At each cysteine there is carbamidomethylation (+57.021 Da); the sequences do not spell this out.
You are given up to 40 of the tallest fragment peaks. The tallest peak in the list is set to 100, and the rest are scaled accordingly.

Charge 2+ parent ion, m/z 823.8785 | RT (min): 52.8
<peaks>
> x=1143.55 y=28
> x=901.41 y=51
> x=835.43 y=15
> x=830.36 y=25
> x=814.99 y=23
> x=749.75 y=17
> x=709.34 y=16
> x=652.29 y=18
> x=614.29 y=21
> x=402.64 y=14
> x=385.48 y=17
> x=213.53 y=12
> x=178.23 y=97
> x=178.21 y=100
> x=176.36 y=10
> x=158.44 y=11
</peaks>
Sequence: ETLCK[GG]ASEFYER (highly likely)
PTMs: a diglycine remnant of ubiquitin on K5 | Chemical formula: C70H107N19O25S | Mass error: +1.1 ppm | Source protein: G-protein-signaling modulator 1 (GPSM1, Q86YR5) | Taxon: Homo sapiens | Order taken from the database: E1-L3, S7-E8, F9-R12
Matched peaks:
614.29 y4
830.36 y6
901.41 y7
1143.55 y8
652.29 y9²⁺

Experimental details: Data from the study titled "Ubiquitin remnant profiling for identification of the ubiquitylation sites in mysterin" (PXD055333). The sample was sourced from Homo sapiens. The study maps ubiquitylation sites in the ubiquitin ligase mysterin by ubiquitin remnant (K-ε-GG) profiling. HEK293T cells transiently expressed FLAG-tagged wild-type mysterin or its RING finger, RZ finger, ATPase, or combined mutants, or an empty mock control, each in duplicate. Experimental condition: strain: HEK293T; material: cells; genotype: mysterin wild type overexpression; extract: K-ε-GG ubiquitin remnant peptide enrichment. Protease: trypsin. Mass spectrometer: Orbitrap Fusion Lumos. Fragmentation method: HCD.